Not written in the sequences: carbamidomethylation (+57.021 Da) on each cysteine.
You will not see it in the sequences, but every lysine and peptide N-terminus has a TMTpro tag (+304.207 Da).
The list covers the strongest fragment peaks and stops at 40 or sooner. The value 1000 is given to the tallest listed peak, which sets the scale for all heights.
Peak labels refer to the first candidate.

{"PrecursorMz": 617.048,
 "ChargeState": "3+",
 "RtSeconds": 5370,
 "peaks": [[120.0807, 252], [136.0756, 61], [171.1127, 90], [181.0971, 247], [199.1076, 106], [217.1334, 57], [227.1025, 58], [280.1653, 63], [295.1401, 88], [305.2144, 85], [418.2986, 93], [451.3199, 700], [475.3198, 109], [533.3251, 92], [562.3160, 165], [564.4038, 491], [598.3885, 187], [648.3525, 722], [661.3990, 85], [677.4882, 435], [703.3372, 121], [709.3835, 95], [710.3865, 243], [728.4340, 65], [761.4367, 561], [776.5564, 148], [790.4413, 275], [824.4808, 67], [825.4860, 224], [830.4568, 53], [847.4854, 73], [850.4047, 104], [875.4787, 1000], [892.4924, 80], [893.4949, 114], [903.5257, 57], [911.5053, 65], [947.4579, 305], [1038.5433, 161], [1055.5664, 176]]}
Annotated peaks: y1 (451.3199); y2 (564.4038); y3 (677.4882); y4 (776.5564); b1 (418.2986); b2 (533.3251); b3 (648.3525); b4 (761.4367); b5 (875.4787); b7-H2O (1055.5664); a5 (847.4854); internal-PT-CO (171.1127); internal-PT-H2O (181.0971); internal-PT (199.1076); intact tag (305.2144)
Top candidate: LDDINPTVLIK
Assignment confidence: near certain, 99%
Alternatives: nothing close
Share of listed intensity explained: 61% | Backbone bonds with an ion: 9 of 10 | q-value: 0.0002 | Protein: Prostaglandin G/H synthase 2 (Ptgs2, P35355) | Position in protein: 588-598 | Organism: Rattus norvegicus | Stretches of unproven order: P6-T7

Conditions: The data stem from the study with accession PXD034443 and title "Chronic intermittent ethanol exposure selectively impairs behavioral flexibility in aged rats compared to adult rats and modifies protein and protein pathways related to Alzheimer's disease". The sample material stems from Rattus norvegicus. Recorded for this sample: material: hippocampus; time: aged (70 weeks old at start); tmt mix: ethanol gavage and water gavage rats; fraction: 8. Proteins were proteolysed with trypsin. The instrument was Q Exactive HF.